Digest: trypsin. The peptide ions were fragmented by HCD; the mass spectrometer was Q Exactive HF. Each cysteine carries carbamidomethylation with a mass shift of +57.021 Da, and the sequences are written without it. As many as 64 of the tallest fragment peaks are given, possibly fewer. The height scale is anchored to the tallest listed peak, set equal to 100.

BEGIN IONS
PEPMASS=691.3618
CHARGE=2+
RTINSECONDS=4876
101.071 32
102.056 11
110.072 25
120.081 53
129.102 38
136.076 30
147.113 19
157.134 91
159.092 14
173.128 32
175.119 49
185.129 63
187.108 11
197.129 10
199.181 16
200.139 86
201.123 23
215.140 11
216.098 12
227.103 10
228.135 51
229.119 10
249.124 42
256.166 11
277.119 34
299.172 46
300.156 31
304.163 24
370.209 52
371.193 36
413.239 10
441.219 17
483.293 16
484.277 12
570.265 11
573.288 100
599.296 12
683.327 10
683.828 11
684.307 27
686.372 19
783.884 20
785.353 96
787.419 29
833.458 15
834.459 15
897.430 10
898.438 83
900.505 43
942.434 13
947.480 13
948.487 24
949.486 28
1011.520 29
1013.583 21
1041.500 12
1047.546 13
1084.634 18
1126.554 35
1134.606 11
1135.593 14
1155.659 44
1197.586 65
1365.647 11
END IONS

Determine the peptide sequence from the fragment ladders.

Taking the precursor at m/z 691.3618 with its charge of 2+, we get a neutral mass of 1380.709 Da.

Starting from water plus a proton (19.018), the y series reads from the C-terminus:
y1 175.119: +156.101 = R
y2 304.163: +129.044 = E
y3 441.219: +137.056 = H
y4 570.265: +129.046 = E
y5 684.307: +114.042 = N
y6 785.353: +101.046 = T
y7 898.438: +113.085 = L/I
y8 1011.520: +113.082 = L/I
y9 1126.554: +115.034 = D
y10 1197.586: +71.032 = A
Interval from the last y ion to the full peptide (MH+): 184.13 = perhaps A + L/I (order unknown)

b ions: N-terminus first, starting mass one proton (1.007):
b2 185.129: +184.122 = perhaps A + L/I (order unknown)
b3 256.166: +71.037 = A
b4 371.193: +115.027 = D
b5 484.277: +113.084 = L/I

Combined: [184.122]ADLLTNEHER. These steps give only the mass of each gap. Read L as L or I.

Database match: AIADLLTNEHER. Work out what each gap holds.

AI weighs 184.121, for the gap of 184.122.
Its calculated mass is 1380.700 Da, and the precursor gives 1380.709.

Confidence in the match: secure
Peaks accounted for:
m/z 102.056: imm. E
m/z 110.072: imm. H
m/z 157.134: a2
m/z 175.119: y1
m/z 185.129: b2
m/z 256.166: b3
m/z 300.156: internal IAD
m/z 304.163: y2
m/z 371.193: b4
m/z 413.239: internal IADL
m/z 441.219: y3
m/z 484.277: b5
m/z 570.265: y4
m/z 599.296: y10++
m/z 684.307: y5
m/z 785.353: y6
m/z 898.438: y7
m/z 1011.520: y8
m/z 1126.554: y9
m/z 1197.586: y10